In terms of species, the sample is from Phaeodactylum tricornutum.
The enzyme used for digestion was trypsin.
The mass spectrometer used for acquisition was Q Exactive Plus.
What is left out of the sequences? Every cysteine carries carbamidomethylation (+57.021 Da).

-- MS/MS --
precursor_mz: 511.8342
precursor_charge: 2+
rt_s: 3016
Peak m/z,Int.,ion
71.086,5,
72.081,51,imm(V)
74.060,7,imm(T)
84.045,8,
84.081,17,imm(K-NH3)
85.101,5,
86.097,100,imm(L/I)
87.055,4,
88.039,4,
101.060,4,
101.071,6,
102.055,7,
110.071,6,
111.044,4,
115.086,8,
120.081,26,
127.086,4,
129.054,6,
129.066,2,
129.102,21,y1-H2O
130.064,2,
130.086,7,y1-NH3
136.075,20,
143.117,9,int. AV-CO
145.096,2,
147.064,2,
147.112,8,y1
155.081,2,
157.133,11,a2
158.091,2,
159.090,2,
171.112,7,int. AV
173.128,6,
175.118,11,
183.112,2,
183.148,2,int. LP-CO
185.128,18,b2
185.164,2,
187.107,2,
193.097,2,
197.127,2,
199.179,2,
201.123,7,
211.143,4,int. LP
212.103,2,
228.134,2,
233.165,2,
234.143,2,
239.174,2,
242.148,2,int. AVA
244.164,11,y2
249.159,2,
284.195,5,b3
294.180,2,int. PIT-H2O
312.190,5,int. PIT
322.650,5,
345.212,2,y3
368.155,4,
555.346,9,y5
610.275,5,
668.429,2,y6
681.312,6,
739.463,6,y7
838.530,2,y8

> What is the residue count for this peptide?
Number of residues: 10.

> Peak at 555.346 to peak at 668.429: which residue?
The residue mass of leucine or isoleucine (L/I) is 113.084, which matches the gap of 113.083.

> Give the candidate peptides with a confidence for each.
LAVALPITPK
ID confidence: very high

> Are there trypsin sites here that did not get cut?
Zero.

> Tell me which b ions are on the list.
b2 and b3.